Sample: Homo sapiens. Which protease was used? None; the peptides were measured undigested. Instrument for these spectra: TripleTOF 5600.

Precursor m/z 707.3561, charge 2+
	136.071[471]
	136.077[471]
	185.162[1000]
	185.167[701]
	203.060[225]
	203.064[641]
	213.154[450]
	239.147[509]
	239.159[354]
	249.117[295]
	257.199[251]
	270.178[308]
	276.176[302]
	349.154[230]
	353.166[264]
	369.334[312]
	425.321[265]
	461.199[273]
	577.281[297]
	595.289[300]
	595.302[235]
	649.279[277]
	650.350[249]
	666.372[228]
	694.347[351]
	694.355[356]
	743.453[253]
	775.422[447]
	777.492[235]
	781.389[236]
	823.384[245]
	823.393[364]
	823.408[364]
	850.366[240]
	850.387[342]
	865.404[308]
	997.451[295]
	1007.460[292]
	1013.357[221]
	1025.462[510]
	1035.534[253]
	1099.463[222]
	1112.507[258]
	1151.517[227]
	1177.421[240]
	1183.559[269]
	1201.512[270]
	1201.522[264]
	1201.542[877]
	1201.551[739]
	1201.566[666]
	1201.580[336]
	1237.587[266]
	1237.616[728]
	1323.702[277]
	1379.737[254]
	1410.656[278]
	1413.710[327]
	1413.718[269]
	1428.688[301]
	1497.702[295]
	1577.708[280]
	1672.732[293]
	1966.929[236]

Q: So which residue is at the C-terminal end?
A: Alanine, written A.

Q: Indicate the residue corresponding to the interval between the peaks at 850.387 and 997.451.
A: The match is phenylalanine (F): gap 147.064, residue mass 147.068.

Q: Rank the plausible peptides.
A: VIGFFKDVESDSA
Est. probability: 99%
Also possible: n/a

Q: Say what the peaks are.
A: a2 = 185.17; b2 = 213.15; b3 = 270.18; y8 = 850.39; y9 = 997.45; b9 = 1035.53; y11-18 = 1183.56; y11 = 1201.54; b11 = 1237.62; parent = 1413.71

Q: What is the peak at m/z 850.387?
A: The peak at m/z 850.387 belongs to y8, i.e. the last 8 residues (KDVESDSA), charge 1+.